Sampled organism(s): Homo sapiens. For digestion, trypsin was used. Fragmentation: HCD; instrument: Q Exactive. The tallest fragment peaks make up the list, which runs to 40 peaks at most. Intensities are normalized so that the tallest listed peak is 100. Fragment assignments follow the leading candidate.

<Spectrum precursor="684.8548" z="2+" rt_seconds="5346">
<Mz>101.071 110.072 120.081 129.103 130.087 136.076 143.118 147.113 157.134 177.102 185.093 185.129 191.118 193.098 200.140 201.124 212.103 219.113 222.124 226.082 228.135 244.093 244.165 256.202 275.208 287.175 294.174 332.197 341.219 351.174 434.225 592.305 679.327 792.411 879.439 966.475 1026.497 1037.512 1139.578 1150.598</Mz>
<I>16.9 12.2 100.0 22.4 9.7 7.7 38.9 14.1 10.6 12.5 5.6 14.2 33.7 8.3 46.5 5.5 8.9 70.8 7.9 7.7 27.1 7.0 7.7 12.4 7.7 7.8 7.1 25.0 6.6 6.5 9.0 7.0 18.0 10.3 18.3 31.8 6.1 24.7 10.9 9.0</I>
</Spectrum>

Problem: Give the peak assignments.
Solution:
m/z 120.081: imm(F)
m/z 129.103: y1-H2O
m/z 130.087: y1-NH3
m/z 147.113: y1
m/z 157.134: internal AL-CO
m/z 185.129: internal AL
m/z 191.118: a2
m/z 201.124: internal SL
m/z 219.113: b2
m/z 332.197: b3
m/z 434.225: y4
m/z 679.327: y7
m/z 792.411: y8
m/z 879.439: y9
m/z 966.475: y10
m/z 1037.512: y11
m/z 1150.598: y12

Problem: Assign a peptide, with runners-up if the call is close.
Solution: FALASSLSSASAEK
Reliability: confident, 99%

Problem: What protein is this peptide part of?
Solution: Interleukin-37 (IL37, Q9NZH6), residues 92 to 105.

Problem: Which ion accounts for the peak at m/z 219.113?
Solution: m/z 219.113 is labelled b2, which refers to the first 2 residues (FA), charge 1+.

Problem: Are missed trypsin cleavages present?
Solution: No.